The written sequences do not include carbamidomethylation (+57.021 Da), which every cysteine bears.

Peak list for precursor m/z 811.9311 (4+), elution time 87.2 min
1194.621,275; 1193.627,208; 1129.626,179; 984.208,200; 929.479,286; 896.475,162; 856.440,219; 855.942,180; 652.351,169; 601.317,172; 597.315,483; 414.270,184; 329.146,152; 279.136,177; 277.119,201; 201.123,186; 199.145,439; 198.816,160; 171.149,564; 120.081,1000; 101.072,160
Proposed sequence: VVATESLVFLAEQFEFLQPHLDAVM[+15.9949]PAVK
Chance of being right: 60%
Lower-ranked matches: n/a
Observed mass: 3243.695 Da
Fragment ions:
414.270  y4
1193.627  y11
597.315  y11++
855.942  y15++
929.479  y16++
199.145  b2
1129.626  y11-CH4SO
171.149  a2
201.123  SL internal
277.119  FE internal
329.146  AEQ internal
101.072  imm. Q
120.081  imm. F
856.440  y15++ isotope
1194.621  y11 isotope

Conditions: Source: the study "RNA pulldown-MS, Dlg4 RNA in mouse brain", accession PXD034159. The sample material stems from Mus musculus. Experimental condition: material: brain lysate; extract: RNA pulldown eluate (biotin elution). Proteins were digested with trypsin. Tandem mass spectra were obtained on Q Exactive HF.